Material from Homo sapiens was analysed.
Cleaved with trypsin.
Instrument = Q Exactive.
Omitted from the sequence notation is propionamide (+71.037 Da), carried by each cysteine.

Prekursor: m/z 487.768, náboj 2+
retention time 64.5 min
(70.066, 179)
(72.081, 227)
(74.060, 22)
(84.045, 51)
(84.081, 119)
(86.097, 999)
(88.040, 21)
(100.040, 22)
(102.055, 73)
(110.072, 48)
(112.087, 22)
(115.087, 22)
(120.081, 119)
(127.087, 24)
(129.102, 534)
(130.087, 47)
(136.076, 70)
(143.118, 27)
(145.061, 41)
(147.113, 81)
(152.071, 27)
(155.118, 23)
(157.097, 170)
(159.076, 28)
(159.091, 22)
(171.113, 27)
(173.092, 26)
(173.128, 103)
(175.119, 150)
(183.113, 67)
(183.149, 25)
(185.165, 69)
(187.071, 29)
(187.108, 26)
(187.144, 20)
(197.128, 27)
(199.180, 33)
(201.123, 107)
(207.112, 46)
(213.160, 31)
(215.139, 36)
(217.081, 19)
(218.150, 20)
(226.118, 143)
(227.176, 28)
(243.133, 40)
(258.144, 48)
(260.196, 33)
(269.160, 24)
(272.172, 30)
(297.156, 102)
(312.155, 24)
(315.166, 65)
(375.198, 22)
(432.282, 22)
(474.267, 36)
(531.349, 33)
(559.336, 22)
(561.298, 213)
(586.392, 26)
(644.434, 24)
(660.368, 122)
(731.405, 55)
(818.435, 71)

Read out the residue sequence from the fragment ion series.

The precursor, m/z 487.768 with charge state 2+, has neutral mass 973.521 Da.

With water plus a proton (19.018) as the starting point, the y ladder from the C-terminus reads:
y1 175.119: +156.101 = R
y3 375.198: +200.079 = a gap (could be A + E, in either order)
y4 474.267: +99.069 = V
y5 561.298: +87.031 = S
y6 660.368: +99.070 = V
y7 731.405: +71.037 = A
y8 818.435: +87.030 = S
Subtracting the last y ion from MH+: 156.09 = a gap (could be R, or G + V, in either order)

Starting from a proton (1.007), the b series reads from the N-terminus:
b? 157.097: +156.090 = a gap (could be R, or G + V, in either order)
b? 315.166: +158.069 = a gap (could be A + S, or G + T, in either order)

Combined: <156.090>SAVSV<200.079>R. These steps give only the mass of each gap.

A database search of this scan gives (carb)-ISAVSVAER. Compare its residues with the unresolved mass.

(carb)-I weighs 156.090, for the gap of 156.090.
AE weighs 200.080, for the gap of 200.079.
The whole peptide comes to 973.519 Da, against 973.521 measured.

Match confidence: probable
Fragment matches:
m/z 86.097: immonium L/I
m/z 129.102: a1
m/z 72.081: immonium V
m/z 561.298: y5
m/z 157.097: b1
m/z 175.119: y1
m/z 226.118: b2-H2O
m/z 660.368: y6
m/z 297.156: b3-H2O
m/z 102.055: immonium E
m/z 818.435: y8
m/z 315.166: b3
m/z 731.405: y7
m/z 84.045: immonium E-H2O
m/z 258.144: int(SAV)
m/z 474.267: y4
m/z 159.076: int(SA)
m/z 143.118: int(AV-CO)
m/z 171.113: int(AV)
m/z 187.108: int(VS)
m/z 375.198: y3
m/z 112.087: immonium R-NH3